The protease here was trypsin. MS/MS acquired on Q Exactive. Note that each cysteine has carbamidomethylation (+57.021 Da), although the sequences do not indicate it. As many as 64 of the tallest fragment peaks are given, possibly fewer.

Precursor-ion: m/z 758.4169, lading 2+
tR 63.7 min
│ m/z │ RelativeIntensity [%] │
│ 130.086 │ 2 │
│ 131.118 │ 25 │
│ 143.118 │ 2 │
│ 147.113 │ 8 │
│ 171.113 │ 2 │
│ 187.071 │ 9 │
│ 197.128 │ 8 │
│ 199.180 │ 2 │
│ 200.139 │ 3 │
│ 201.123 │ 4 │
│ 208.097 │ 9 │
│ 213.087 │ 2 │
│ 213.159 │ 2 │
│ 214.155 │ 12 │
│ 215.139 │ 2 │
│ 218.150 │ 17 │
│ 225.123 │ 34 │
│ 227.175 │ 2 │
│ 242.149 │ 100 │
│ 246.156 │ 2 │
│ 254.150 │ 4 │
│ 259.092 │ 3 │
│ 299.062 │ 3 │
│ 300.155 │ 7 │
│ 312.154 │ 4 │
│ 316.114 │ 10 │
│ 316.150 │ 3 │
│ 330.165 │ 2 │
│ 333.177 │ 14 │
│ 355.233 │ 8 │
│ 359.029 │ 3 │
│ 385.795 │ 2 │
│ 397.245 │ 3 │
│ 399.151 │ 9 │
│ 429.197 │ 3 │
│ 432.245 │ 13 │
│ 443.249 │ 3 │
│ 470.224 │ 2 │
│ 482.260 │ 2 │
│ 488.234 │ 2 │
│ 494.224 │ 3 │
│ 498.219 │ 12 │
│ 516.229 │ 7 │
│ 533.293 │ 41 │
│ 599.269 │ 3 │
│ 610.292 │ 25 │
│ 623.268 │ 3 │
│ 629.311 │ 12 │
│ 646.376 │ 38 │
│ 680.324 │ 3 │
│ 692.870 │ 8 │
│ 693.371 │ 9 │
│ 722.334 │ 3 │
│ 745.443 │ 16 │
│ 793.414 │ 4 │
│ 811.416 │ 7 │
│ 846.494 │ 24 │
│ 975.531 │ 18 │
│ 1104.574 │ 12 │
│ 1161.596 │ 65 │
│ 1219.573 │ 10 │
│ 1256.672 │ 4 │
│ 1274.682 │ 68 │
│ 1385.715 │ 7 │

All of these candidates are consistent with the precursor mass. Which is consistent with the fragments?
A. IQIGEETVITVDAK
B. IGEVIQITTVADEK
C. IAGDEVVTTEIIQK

IQIGEETVITVDAK, choice A.

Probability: 0.99
What each peak is: 130.086 is y1-NH3, 143.118 is int IG-CO, 147.113 is y1, 171.113 is int IG, 187.071 is int GE, 197.128 is int IT-H2O, 200.139 is y2-H2O, 201.123 is y2-NH3, 213.159 is int VI, 214.155 is a2, 215.139 is int IT, 218.150 is y2, 225.123 is b2-NH3, 242.149 is b2, 259.092 is int EE, 300.155 is int IGE, 312.154 is int ETV-H2O, 316.114 is int GEE, 316.150 is y3-NH3, 330.165 is int ETV, 333.177 is y3, 355.233 is b3, 429.197 is int IGEE, 432.245 is y4, 443.249 is int ETVI, 533.293 is y5, 646.376 is y6, 692.870 is y13-H2O²⁺, 693.371 is y13-H2O²⁺ M+1, 745.443 is y7, 846.494 is y8, 975.531 is y9, 1104.574 is y10, 1161.596 is y11, 1256.672 is y12-H2O, 1274.682 is y12, 1385.715 is y13-NH3